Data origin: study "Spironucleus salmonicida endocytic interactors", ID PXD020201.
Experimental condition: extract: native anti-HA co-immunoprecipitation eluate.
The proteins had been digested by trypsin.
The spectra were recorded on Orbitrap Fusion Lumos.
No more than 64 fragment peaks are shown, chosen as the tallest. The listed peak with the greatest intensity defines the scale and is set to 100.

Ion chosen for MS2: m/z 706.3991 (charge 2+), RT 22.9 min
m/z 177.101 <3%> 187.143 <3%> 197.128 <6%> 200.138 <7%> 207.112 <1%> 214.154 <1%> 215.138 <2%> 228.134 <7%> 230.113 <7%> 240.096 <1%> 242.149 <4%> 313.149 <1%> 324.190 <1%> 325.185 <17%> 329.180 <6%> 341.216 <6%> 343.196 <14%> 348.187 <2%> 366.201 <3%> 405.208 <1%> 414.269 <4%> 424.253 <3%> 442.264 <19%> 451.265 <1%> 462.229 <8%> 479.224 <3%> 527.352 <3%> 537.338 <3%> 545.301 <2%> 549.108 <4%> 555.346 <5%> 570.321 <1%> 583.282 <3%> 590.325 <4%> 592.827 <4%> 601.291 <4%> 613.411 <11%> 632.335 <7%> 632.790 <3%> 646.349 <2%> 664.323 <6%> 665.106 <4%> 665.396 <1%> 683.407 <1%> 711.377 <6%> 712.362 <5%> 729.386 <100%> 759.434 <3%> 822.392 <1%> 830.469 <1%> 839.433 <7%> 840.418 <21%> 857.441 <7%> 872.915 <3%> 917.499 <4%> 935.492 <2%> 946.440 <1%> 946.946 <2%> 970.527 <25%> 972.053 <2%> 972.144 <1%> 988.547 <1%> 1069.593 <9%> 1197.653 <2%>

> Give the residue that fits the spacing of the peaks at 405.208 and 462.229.
A difference of 57.021 is observed; it matches glycine (G), residue mass 57.021.

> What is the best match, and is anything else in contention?
1. LTQVLQPGLGGNSK (very high, 99%)

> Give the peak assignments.
348.187 is y3 | 405.208 is y4 | 462.229 is y5 | 632.335 is y7 | 729.386 is y8 | 857.441 is y9 | 970.527 is y10 | 1069.593 is y11 | 1197.653 is y12 | 215.138 is b2 | 343.196 is b3 | 442.264 is b4 | 555.346 is b5 | 683.407 is b6 | 711.377 is y8-H2O | 712.362 is y8-NH3 | 839.433 is y9-H2O | 840.418 is y9-NH3 | 590.325 is y12-H2O++ | 197.128 is b2-H2O | 325.185 is b3-H2O | 424.253 is b4-H2O | 537.338 is b5-H2O | 665.396 is b6-H2O | 187.143 is a2 | 414.269 is a4 | 527.352 is a5 | 200.138 is int(QV-CO) | 214.154 is int(LQ-CO) | 228.134 is int(QV) | 230.113 is int(TQ) | 242.149 is int(LQ) | 329.180 is int(TQV) | 341.216 is int(QVL)

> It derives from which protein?
Kinesin (SS50377_17715, V6LPN3), residues 762 to 775.

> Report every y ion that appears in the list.
y3, y4, y5, y7, y8, y9, y10, y11 and y12.